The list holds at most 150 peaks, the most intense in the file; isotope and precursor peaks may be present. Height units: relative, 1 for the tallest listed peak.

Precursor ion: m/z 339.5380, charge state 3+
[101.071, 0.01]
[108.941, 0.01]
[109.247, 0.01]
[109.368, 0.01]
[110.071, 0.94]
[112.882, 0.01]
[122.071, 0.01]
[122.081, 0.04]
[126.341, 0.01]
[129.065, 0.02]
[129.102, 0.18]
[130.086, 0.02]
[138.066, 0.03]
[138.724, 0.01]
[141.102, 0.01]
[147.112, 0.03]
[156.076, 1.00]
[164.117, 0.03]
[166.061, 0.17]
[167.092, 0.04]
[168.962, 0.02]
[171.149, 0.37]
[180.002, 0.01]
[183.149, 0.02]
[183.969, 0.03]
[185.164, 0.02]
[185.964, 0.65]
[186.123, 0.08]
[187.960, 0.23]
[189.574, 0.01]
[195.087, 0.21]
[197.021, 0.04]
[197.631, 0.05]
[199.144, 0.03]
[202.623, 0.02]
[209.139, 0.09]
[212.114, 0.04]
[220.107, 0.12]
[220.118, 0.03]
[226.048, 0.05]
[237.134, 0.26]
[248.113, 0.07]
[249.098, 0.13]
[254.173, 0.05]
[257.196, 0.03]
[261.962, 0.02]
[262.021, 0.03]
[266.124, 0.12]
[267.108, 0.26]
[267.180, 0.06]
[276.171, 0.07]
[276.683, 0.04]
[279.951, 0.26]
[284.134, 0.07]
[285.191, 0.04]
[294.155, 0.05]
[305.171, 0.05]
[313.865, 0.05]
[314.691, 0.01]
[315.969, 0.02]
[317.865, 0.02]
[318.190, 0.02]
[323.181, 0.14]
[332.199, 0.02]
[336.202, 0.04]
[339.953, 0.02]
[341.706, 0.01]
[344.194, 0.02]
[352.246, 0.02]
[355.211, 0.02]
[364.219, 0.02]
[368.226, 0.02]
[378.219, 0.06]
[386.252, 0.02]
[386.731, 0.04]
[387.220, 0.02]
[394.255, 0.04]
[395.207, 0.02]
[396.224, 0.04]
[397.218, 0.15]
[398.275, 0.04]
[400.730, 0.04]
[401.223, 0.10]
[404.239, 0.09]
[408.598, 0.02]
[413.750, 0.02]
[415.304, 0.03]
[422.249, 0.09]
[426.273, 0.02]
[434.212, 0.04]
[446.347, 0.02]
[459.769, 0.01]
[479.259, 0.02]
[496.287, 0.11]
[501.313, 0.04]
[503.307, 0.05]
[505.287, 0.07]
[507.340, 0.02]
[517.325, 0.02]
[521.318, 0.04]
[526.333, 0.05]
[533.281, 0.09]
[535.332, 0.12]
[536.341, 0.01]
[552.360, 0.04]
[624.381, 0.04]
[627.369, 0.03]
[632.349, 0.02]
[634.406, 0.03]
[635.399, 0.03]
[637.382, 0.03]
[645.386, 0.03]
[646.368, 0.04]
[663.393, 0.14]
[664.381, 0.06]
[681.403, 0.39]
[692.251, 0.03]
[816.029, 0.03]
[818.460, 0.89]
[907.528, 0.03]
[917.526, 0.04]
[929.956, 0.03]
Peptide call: VVHGKVLQH
Estimated confidence: almost certain, 99%
Other candidates: nothing close
Molecular formula: C46H77N15O11 | Theoretical neutral mass: 1015.5927 Da | Mass error: -0.5 ppm | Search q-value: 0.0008 | Protein match: Mitochondrial carrier homolog 2 (MTCH2, Q9Y6C9) | Taxon: Homo sapiens | Measured neutral mass: 1015.592 Da
Annotation: 156.08 (y1); 284.13 (y2); 397.22 (y3); 496.29 (y4); 624.38 (y5); 681.40 (y6); 818.46 (y7); 917.53 (y8); 199.14 (b2); 336.20 (b3); 521.32 (b5); 138.07 (y1-18); 266.12 (y2-18); 267.11 (y2-17); 479.26 (y4-17); 664.38 (y6-17); 401.22 (y7-17^2+); 318.19 (b3-18); 503.31 (b5-18); 171.15 (a2); 167.09 (internal-HG-28); 186.12 (internal-GK); 195.09 (internal-HG); 209.14 (internal-VH-28); 237.13 (internal-VH); 285.19 (internal-GKV); 294.16 (internal-VHG); 323.18 (internal-HGK); 398.28 (internal-GKVL); 422.25 (internal-VHGK); 101.07 (imm Q); 110.07 (imm H)

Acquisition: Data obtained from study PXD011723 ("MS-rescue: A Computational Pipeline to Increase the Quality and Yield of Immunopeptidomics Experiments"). Source species: Homo sapiens. Recorded for this sample: strain: Jurkat; material: cells; health: T-cell acute lymphoblastic leukemia; treatment: lysis with sodium deoxycholate; dose: 0.25% (w/v); extract: HLA class I immunoprecipitation (W6/32); fraction: pooled odd fractions. The peptides were measured without protease digestion. Acquisition was done on Orbitrap Fusion Lumos.